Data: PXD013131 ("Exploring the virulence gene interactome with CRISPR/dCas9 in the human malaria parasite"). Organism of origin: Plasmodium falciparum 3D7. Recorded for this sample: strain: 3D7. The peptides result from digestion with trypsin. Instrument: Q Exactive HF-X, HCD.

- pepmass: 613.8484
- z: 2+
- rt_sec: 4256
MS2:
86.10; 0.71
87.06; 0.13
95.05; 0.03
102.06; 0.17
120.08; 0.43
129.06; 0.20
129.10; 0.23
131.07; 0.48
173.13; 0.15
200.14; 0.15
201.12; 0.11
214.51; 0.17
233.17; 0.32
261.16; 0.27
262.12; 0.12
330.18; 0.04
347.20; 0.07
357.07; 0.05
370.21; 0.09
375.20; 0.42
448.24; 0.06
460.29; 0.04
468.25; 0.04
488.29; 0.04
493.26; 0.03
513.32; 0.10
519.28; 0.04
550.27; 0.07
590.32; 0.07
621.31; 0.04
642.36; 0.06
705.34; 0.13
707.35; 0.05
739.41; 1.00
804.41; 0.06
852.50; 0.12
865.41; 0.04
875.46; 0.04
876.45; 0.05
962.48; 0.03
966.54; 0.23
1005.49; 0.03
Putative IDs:
* LFNLPEIQPR (98%)
Formula: C57H91N15O15
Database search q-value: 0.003
Source protein: AP2 domain transcription factor AP2-L, putative (PF3D7_0730300, Q8IBF6)
Measured neutral mass: 1225.682 Da
Fragment ions: immonium L/I 86.10, immonium N 87.06, immonium E 102.06, immonium F 120.08, a2 233.17, b2 261.16, FN internal 262.12, y6^2+ 370.21, b3 375.20, a4 460.29, PEIQ internal 468.25, b4 488.29, y4 513.32, y5 642.36, y6 739.41, y7 852.50, y8 966.54
Further peaks fit a co-eluting peptide: TLKGETTTEAVDAATAEK (3+, m/z 612.65): y3 347.20, y4 448.24, y5 519.28, y6 590.32, y7 705.34, y8 804.41